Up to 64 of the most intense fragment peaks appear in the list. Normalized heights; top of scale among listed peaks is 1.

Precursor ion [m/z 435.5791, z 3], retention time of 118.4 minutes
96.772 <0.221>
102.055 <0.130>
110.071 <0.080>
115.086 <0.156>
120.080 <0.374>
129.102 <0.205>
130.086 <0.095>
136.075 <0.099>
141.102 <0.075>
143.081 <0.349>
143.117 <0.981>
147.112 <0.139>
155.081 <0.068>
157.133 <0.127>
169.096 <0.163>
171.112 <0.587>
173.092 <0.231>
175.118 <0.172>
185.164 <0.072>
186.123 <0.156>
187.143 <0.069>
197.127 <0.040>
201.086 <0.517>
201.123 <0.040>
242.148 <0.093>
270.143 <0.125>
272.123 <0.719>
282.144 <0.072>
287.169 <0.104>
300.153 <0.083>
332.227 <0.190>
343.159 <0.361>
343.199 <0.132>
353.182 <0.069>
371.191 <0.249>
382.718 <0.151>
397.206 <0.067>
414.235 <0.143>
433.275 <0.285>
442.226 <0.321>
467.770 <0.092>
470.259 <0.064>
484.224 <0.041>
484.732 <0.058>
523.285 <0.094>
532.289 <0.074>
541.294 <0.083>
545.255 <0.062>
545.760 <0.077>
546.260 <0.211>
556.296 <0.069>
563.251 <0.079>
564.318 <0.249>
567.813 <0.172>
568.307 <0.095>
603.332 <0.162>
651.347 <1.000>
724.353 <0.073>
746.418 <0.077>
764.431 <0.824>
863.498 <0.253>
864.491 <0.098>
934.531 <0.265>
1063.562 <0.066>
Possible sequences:
1. VAAEAVLSMTK(cam)K | very likely, 90%
Mods: carbamidomethylation on K11
Elemental formula: C56H101N15O18S
Monoisotopic mass: 1303.7170 Da
Precursor error: -1.1 ppm
Bonds covered: 11 of 11
Order taken from the database: none
Fragment ions:
147.112 y1 +K
332.227 y2 +K(cam)
433.275 y3 +T
564.318 y4 +M
651.347 y5 +S
764.431 y6 +L
382.718 y6++
863.498 y7 +V
934.531 y8 +A
467.770 y8++
532.289 y9++ +E
567.813 y10++ +A
603.332 y11++ +A
171.112 b2 +VA
242.148 b3 +A
371.191 b4 +E
442.226 b5 +A
541.294 b6 +V
129.102 y1-H2O
130.086 y1-NH3
746.418 y6-H2O
353.182 b4-H2O
523.285 b6-H2O
143.117 a2
414.235 a5
115.086 internal-AA-CO
143.081 internal-AA
173.092 internal-AE-CO
201.086 internal-AE
201.123 internal-LS
272.123 internal-AAE
282.144 internal-EAV-H2O
287.169 internal-TK(cam)
300.153 internal-EAV
343.159 internal-AAEA
102.055 Imm-E

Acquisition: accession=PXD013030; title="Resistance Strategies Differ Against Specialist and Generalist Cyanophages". The peptides result from digestion with trypsin. Recorded with HCD fragmentation (instrument: Q Exactive).